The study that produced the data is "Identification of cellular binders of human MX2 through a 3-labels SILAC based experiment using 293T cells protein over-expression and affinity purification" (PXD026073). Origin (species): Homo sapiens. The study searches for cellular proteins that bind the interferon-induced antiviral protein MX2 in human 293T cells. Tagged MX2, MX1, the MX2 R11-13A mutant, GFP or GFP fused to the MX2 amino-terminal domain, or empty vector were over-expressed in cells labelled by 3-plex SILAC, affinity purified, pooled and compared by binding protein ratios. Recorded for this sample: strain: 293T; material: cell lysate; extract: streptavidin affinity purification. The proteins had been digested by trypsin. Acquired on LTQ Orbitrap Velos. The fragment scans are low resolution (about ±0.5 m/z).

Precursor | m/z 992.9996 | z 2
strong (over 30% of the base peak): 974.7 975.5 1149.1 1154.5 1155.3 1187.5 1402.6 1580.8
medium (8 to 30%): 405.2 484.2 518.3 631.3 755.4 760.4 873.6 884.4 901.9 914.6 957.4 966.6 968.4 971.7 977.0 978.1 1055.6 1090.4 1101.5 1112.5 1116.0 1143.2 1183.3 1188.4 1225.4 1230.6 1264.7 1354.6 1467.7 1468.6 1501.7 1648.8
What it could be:
* (+26)-FYFVGDEDLLEIIGNSK	90%
Modifications: an acetaldehyde adduct on the N-terminus; Precursor mass error: +0.8 ppm; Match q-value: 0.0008; Source protein: Cytoplasmic dynein 1 heavy chain 1 (DYNC1H1, Q14204); Organism: Homo sapiens; Order not fixed by the main ion series: F1-Y2, G5-D6, D8-L9, G14-K17
What each peak is: y4 405.2, y5 518.3, y6 631.3, y7 760.4, y8 873.6, y10 1101.5, y11 1230.6, y13 1402.6, y14 1501.7, y15 1648.8, b3 484.2, b6 755.4, b7 884.4, b9 1112.5, b10 1225.4, b11 1354.6, b12 1467.7, b13 1580.8, b12 M+1 1468.6